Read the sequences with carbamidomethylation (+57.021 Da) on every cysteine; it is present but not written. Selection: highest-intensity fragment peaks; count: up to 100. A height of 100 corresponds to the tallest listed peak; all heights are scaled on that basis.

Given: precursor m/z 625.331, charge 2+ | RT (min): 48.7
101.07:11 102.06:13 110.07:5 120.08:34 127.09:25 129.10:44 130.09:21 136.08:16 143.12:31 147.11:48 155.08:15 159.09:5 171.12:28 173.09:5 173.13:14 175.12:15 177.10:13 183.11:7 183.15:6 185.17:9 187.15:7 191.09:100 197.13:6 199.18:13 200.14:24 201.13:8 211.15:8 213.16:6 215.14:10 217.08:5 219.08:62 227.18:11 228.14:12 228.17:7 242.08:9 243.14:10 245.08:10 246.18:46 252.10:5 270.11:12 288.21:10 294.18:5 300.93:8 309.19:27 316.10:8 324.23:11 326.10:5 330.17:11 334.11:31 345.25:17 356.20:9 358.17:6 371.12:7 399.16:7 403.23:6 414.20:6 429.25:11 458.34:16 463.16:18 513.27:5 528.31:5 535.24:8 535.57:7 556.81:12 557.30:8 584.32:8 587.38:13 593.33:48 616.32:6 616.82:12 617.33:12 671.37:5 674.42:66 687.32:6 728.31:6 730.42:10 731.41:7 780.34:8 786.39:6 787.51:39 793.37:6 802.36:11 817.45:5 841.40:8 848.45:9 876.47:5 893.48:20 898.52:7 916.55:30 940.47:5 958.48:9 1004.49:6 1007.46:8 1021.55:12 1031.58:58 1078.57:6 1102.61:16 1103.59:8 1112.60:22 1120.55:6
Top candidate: M[Oxidation]ADELSELVVK
Est. probability: 0.99
PTMs: oxidation on M1 | Chemical formula: C53H92N12O20S | Intensity explained: 56% | Cleavages seen: 10 of 10 | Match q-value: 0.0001 | Protein match: ASCH domain-containing protein (BTBSAS_40109, A0A1D2KMH0) | Position in protein: 35-45 | Species: Brochothrix thermosphacta | Stretches of unproven order: none
Labelled peaks:
a2: 191.09
y6: 674.42
b2: 219.08
y9: 1031.58
y1: 147.11
precursor-CH4SO 2+: 593.33
y2: 246.18
y1-H2O: 129.10
y7: 787.51
b3: 334.11
y8: 916.55
y1-NH3: 130.09
b4: 463.16
y3: 345.25
y4: 458.34
y10: 1102.61
b2-CH4SO: 155.08
internal LS-CO: 173.13
imm. E: 102.06
y5: 587.38
precursor-NH3 2+: 616.82
b3-CH4SO: 270.11
internal ELS: 330.17
internal DE: 245.08
internal EL: 243.14
internal EL-CO: 215.14
internal LV-CO: 185.17
b3-H2O: 316.10
b8-CH4SO: 841.40
internal LS: 201.13
y2-H2O: 228.17
internal LS-H2O: 183.11
b4-CH4SO: 399.16
internal LV: 213.16
internal DEL: 358.17
internal SE: 217.08

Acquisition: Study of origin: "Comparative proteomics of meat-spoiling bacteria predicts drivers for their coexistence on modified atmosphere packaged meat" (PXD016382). Conditions of this sample: material: bacterial cells; medium: meat simulation medium; time: exponential growth phase. The sample was digested using trypsin. Run on Q Exactive HF-X, fragmented with HCD.